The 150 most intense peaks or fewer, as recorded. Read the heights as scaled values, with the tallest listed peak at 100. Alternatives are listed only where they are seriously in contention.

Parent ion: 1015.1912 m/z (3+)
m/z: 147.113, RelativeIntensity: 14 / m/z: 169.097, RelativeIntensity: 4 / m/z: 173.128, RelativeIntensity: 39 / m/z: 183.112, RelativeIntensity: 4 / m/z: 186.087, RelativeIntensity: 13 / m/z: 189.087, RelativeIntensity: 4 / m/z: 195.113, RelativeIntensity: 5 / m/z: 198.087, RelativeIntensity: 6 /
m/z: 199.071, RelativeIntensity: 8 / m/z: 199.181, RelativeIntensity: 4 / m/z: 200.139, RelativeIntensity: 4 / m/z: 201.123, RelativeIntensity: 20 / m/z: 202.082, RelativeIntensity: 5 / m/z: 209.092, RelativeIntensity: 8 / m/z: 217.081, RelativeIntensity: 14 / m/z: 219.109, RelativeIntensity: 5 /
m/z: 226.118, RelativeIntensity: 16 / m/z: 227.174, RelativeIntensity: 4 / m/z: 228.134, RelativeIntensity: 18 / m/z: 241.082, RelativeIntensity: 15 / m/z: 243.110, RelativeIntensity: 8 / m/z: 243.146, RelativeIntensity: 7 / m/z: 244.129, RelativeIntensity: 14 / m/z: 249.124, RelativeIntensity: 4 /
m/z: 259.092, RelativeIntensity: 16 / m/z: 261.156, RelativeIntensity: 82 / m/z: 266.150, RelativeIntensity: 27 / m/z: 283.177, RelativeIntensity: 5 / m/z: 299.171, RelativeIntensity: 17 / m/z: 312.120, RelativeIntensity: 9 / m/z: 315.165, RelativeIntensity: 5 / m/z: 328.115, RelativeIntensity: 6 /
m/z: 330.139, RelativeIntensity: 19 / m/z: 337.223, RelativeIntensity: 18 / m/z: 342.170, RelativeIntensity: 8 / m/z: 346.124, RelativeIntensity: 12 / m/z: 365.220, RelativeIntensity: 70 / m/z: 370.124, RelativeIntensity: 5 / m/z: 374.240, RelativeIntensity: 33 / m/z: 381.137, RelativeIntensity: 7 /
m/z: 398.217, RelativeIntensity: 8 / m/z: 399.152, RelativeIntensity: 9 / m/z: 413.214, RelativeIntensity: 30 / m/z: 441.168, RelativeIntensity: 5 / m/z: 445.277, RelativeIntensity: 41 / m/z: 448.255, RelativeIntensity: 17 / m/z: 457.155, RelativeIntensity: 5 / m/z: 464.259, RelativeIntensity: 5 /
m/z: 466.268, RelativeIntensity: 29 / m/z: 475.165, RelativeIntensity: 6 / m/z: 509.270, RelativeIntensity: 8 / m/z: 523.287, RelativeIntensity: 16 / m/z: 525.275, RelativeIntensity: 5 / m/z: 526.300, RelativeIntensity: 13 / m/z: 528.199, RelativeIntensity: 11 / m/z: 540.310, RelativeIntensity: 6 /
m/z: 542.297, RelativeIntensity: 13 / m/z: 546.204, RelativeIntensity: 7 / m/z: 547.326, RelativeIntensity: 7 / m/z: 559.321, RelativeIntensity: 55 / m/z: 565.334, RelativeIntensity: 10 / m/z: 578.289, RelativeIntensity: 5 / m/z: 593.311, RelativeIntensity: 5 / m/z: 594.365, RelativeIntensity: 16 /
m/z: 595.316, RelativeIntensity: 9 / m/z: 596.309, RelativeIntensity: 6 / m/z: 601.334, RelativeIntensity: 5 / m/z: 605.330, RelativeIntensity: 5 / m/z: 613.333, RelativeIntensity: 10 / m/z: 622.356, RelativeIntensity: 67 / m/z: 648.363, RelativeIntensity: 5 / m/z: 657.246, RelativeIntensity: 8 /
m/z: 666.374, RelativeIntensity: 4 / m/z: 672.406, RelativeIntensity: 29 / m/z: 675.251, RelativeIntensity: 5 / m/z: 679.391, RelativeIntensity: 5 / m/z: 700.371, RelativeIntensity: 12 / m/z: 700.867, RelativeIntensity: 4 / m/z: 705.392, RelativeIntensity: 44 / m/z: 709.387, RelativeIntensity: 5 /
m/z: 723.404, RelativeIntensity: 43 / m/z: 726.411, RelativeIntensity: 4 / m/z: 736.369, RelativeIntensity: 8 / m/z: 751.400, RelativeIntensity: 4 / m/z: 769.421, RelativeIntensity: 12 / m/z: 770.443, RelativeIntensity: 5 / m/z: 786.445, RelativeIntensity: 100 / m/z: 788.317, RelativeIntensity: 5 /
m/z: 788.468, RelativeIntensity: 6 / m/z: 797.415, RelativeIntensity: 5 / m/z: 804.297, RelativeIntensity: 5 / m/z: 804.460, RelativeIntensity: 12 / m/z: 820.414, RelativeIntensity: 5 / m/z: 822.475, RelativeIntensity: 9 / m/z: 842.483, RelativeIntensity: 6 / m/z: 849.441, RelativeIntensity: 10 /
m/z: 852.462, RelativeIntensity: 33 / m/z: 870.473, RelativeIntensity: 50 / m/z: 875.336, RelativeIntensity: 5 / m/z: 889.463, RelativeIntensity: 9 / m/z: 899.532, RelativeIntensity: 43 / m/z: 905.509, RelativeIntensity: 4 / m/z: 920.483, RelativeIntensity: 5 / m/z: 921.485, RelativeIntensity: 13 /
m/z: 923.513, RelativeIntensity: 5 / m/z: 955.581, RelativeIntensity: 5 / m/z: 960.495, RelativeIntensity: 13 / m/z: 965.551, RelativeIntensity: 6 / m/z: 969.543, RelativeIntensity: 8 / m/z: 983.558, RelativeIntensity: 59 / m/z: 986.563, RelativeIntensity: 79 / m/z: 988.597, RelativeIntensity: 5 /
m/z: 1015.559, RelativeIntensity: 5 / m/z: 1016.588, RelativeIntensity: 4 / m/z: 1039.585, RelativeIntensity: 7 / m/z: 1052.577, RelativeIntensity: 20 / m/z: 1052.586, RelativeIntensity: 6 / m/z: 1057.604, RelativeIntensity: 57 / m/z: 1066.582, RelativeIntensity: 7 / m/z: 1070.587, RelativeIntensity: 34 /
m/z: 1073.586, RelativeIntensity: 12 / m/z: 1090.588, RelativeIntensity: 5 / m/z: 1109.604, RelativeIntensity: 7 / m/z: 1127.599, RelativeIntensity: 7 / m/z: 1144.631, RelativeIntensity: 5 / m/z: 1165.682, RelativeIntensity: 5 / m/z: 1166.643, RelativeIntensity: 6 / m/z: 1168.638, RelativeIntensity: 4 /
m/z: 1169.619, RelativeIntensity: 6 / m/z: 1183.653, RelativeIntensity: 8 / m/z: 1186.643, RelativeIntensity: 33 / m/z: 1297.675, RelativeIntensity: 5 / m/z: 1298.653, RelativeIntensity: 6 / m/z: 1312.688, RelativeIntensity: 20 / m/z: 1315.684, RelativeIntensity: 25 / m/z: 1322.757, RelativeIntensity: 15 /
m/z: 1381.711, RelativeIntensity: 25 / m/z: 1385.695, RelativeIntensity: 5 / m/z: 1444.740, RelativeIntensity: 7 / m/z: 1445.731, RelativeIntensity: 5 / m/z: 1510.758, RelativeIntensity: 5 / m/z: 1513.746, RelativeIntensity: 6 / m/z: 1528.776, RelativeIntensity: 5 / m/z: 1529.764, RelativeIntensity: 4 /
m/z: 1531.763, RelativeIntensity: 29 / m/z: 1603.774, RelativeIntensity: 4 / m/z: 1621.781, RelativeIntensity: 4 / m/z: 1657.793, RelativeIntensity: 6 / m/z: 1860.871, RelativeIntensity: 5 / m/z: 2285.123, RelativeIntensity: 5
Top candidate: TVPPAVTGVTFLSGGQSEEEASINLNAINK, 98%
Mods: none | Calculated monoisotopic mass: 3042.5510 Da | Matched intensity: 63% | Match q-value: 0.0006 | From protein: Fructose-bisphosphate aldolase (Aldoa, A0A061IB69) | Taxon: Cricetulus griseus | Neutral mass: 3042.552 Da | Residues whose order the peaks leave open: T1-V2, P3-A5, T7-G8, L12-Q16
Ion assignments: 786.445 is y7, 261.156 is y2, 986.563 is y9, 365.220 is VPPA internal, 1057.604 is y10, 559.321 is y5, 705.392 is b8-H2O, 723.404 is b8, 899.532 is y8, 445.277 is y4, 173.128 is a2, 1070.587 is b11, 374.240 is y3, 1186.643 is y11, 413.214 is NLNA internal, 466.268 is b5, 1531.763 is y14, 672.406 is y6, 266.150 is PPA internal, 1315.684 is y12, 1052.577 is b11-H2O, 201.123 is b2, 330.139 is SGGQ internal, 228.134 is IN internal, 299.171 is LNA internal, 448.255 is b5-H2O, 259.092 is EE internal, 523.287 is PPAVTG internal, 241.082 is EE-H2O internal, 244.129 is y2-NH3, 147.113 is y1, 217.081 is SE internal, 186.087 is GQ internal, 542.297 is y5-NH3, 346.124 is SEE internal, 804.460 is b9-H2O, 769.421 is y7-NH3, 565.334 is b6, 822.475 is b9, 199.071 is SE-H2O internal, 969.543 is y9-NH3, 243.110 is GGQ internal, 1039.585 is y10-H2O, 547.326 is b6-H2O, 243.146 is y2-H2O, 1444.740 is y13, 475.165 is SEEE internal, 1298.653 is y12-NH3, 328.115 is SEE-H2O internal, 1169.619 is y11-NH3, 1513.746 is y14-H2O, 195.113 is PP internal, 315.165 is SIN internal, 202.082 is SGG internal, 1445.731 is y13 M+1, 923.513 is b10, 1297.675 is y12-H2O, 189.087 is SE-CO internal, 1168.638 is y11-H2O, 200.139 is IN-CO internal, 183.112 is b2-H2O, 905.509 is b10-H2O, 249.124 is TF internal, 169.097 is PA internal

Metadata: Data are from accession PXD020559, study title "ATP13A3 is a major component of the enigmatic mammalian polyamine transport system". The sample was prepared from Cricetulus griseus. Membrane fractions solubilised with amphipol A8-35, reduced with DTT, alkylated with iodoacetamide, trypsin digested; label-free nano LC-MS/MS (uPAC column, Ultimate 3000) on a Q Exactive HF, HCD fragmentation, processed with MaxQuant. Recorded for this sample: strain: CHO cells; material: cells; extract: membrane fraction. The peptides result from digestion with trypsin. Acquisition was done on Q Exactive HF. Note that fragments of known charge are reported as if singly charged.